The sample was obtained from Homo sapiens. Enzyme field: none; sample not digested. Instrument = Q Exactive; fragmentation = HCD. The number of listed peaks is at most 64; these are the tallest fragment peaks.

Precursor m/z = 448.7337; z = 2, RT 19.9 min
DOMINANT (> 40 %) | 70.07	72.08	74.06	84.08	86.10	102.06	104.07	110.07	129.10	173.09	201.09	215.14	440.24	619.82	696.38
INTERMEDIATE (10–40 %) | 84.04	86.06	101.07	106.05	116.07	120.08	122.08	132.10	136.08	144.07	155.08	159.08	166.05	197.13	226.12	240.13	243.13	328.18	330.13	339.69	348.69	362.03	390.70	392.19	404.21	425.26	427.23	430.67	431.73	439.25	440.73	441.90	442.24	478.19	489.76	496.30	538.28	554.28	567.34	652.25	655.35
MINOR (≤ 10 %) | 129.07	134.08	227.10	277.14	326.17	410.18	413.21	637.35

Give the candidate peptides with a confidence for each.
AEEAAHRL, 95%

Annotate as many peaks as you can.
84.04 immonium E-H2O
86.10 immonium L/I
102.06 immonium E
110.07 immonium H
132.10 y1
173.09 a2
201.09 b2
330.13 b3
339.69 y6-H2O²⁺
348.69 y6²⁺
404.21 y7-H2O²⁺
413.21 y7²⁺
425.26 y3
496.30 y4
567.34 y5
696.38 y6

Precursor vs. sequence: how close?
The computed m/z is 448.7329; the error is therefore +1.9 ppm.

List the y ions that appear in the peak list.
y1, y3, y4, y5, y6 and y7.